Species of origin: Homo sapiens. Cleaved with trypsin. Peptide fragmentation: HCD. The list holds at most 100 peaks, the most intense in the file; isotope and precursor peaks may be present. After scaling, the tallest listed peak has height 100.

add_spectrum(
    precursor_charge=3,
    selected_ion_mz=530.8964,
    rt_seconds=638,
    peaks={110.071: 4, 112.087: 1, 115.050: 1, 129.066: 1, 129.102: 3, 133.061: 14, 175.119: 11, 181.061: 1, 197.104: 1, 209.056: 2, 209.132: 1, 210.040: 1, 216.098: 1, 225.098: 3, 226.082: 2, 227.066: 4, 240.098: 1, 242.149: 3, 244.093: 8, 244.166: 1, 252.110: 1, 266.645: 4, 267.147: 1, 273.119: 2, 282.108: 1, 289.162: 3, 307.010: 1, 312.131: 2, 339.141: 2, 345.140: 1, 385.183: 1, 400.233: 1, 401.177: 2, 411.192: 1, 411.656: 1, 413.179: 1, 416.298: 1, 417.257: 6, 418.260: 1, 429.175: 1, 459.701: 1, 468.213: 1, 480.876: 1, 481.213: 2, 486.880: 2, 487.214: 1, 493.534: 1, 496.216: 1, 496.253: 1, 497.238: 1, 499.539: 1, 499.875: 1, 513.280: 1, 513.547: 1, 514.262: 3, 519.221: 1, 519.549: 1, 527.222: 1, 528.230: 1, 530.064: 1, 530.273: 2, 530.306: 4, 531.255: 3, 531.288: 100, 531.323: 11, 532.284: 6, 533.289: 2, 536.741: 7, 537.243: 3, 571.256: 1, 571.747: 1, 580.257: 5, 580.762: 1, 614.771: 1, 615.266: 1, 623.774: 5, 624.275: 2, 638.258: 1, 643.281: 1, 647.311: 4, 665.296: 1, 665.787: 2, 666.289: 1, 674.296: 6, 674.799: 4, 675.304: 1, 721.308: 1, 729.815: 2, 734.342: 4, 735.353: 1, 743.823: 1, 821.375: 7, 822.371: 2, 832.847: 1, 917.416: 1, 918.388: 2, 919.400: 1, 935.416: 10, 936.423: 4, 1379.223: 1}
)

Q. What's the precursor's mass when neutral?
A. 1589.667 Da, the result of (m/z minus 1.00728) times 3.

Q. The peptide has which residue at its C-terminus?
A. Arginine [R].

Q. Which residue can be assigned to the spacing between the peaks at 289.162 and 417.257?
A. The match is lysine (K): gap 128.095, residue mass 128.095.

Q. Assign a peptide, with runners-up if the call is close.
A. {"DQTSSHNSSDDKNR": "99%"}

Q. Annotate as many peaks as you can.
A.
175.119 y1 +R
289.162 y2 +N
417.257 y3 +K
209.132 y3++
266.645 y4++ +D
647.311 y5 +D
734.342 y6 +S
821.375 y7 +S
411.192 y7++
935.416 y8 +N
468.213 y8++
536.741 y9++ +H
580.257 y10++ +S
623.774 y11++ +S
674.296 y12++ +T
244.093 b2 +DQ
345.140 b3 +T
429.175 b8++
400.233 y3-NH3
918.388 y8-NH3
459.701 y8-NH3++
528.230 y9-NH3++
571.256 y10-H2O++
571.747 y10-NH3++
614.771 y11-H2O++
615.266 y11-NH3++
665.296 y12-H2O++
665.787 y12-NH3++
729.815 y13-NH3++
226.082 b2-H2O
227.066 b2-NH3
638.258 b6-H2O
216.098 a2
197.104 internal SH-CO
225.098 internal SH
252.110 internal HN
312.131 internal SSH
339.141 internal SHN
413.179 internal TSSH
110.071 Imm-H
112.087 Imm-R-NH3
267.147 y4++ iso1
418.260 y3 iso1
537.243 y9++ iso1
580.762 y10++ iso1
624.275 y11++ iso1
666.289 y12-NH3++ iso1
674.799 y12++ iso1
675.304 y12++ iso2
822.371 y7 iso1
919.400 y8-NH3 iso1
936.423 y8 iso1